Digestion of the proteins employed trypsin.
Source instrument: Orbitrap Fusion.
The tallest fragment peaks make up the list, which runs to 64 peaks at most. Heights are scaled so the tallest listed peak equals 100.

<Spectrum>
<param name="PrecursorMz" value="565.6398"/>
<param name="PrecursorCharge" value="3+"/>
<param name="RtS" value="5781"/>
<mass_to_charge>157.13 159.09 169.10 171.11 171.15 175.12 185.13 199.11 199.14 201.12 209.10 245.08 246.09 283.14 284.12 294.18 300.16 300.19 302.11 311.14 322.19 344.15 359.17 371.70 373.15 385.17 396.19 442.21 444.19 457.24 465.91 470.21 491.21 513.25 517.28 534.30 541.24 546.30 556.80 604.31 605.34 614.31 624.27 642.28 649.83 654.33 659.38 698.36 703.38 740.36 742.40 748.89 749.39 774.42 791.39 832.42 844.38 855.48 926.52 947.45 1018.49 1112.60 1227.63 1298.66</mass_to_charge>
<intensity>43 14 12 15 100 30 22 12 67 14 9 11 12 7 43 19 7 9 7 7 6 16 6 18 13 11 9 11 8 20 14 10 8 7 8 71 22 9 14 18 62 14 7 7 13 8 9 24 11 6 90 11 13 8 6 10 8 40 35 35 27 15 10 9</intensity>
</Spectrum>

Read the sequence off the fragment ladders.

The precursor has m/z 565.6398 and charge 3+, which gives a neutral mass of 1693.898 Da.

y ladder as read from the C-terminus, with water plus a proton (19.018) as the base:
y1 175.12: +156.10 = R
y(n) 534.30: +359.18 = an unassigned stretch
y(n) 605.34: +71.04 = A
y(n) 742.40: +137.06 = H
y(n) 855.48: +113.08 = L/I
y(n) 926.52: +71.04 = A
y(n) 1112.60: +186.08 = W
y(n) 1227.63: +115.03 = D
y(n) 1298.66: +71.03 = A
From the last y ion up to MH+: 396.24 = an unassigned stretch

b ladder (N-terminus first), start = proton (1.007):
b2 199.14: +198.13 = tentatively V + V
b3 300.19: +101.05 = T

From b 300.19, y 1298.66 and the neutral mass: 97.06 = P

Together the steps give [198.13 Da]TPADWALHA[359.18 Da]R, with each open stretch written as its mass. Leu and Ile weigh the same, so both are written L.

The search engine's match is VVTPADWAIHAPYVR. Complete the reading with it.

- VV: calculated 198.137, observed 198.13
- PYV: calculated 359.185, observed 359.18
Calculated mass 1693.894 Da; observed 1693.898 Da.

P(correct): 0.99
Fragment matches: 157.13 AI-CO internal | 159.09 immonium W | 169.10 PA internal | 171.11 TP-CO internal | 171.15 a2 | 175.12 y1 | 185.13 AI internal | 199.11 TP internal | 199.14 b2 | 201.12 VT internal | 209.10 HA internal | 284.12 PAD internal | 300.19 b3 | 302.11 DW internal | 322.19 AIH internal | 371.70 y6++ | 373.15 ADW internal | 385.17 TPAD internal | 444.19 ADWA internal | 465.91 y12+++ | 470.21 PADW internal | 517.28 y4-NH3 | 534.30 y4 | 541.24 PADWA internal | 556.80 y9++ | 605.34 y5 | 614.31 y10++ | 649.83 y11++ | 698.36 y12++ | 742.40 y6 | 748.89 y13++ | 749.39 y13++ iso1 | 855.48 y7 | 926.52 y8 | 1112.60 y9 | 1227.63 y10 | 1298.66 y11